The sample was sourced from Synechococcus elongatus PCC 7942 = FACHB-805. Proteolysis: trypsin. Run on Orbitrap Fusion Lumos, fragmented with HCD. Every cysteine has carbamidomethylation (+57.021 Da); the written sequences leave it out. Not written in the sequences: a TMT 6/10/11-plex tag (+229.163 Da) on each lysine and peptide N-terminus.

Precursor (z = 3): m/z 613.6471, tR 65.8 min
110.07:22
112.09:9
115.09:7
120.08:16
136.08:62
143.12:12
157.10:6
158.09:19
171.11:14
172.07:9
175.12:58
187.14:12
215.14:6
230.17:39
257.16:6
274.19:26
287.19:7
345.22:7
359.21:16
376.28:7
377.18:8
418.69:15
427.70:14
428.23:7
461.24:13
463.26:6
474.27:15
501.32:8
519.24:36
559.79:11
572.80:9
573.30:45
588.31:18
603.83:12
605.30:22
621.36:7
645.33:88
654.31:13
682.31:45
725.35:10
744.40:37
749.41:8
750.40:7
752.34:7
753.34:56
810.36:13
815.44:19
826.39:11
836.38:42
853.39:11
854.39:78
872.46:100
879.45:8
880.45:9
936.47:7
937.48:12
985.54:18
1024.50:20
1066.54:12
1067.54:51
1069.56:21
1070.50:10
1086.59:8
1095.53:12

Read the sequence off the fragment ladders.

Precursor m/z 613.6471, charge 3+, neutral mass 1837.919 Da.

Here is the y series, read from the C-terminus and starting from water plus a proton (19.018):
y1 175.12: +156.10 = R
y2 274.19: +99.07 = V
y4 474.27: +200.08 = tentatively A + E, order unknown
y5 588.31: +114.04 = N
y6 645.33: +57.02 = G
y7 744.40: +99.07 = V
y8 815.44: +71.04 = A
y9 872.46: +57.02 = G
y10 985.54: +113.08 = L/I
y11 1086.59: +101.05 = T
Last y -> MH+ (whole peptide): 752.34 = a gap (residues unknown)

b fragments, read from the N-terminus, starting with one proton (1.007):
b1 359.21: +358.20 = E with the terminal +229.16
b2 519.24: +160.03 = C(+57.02)
b3 682.31: +163.07 = Y
b4 753.34: +71.03 = A
b5 854.39: +101.05 = T
b7 1024.50: +170.11 = tentatively A + V, or G + L/I, order unknown
b8 1095.53: +71.03 = A

Putting the steps together: ECYATLGAVGN<200.08>VR. This is not a full sequence. Leu and Ile weigh the same, so both are written L.

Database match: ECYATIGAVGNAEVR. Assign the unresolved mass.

- AE: calculated 200.080, observed 200.08
The peptide's calculated mass is 1837.920 Da.

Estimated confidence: near certain, 99%
Peak assignments:
- 112.09: imm. R-17
- 136.08: imm. Y
- 143.12: int. IG-28
- 157.10: int. VG
- 158.09: y1-17
- 171.11: int. IG
- 172.07: int. GN
- 175.12: y1
- 187.14: int. TI-28
- 215.14: int. TI
- 230.17: tag ion
- 257.16: y2-17
- 274.19: y2
- 359.21: b1
- 474.27: y4
- 519.24: b2
- 588.31: y5
- 645.33: y6
- 654.31: a3
- 682.31: b3
- 725.35: a4
- 744.40: y7
- 753.34: b4
- 815.44: y8
- 826.39: a5
- 836.38: b5-18
- 854.39: b5
- 872.46: y9
- 985.54: y10
- 1024.50: b7
- 1067.54: a8
- 1069.56: y11-17
- 1086.59: y11
- 1095.53: b8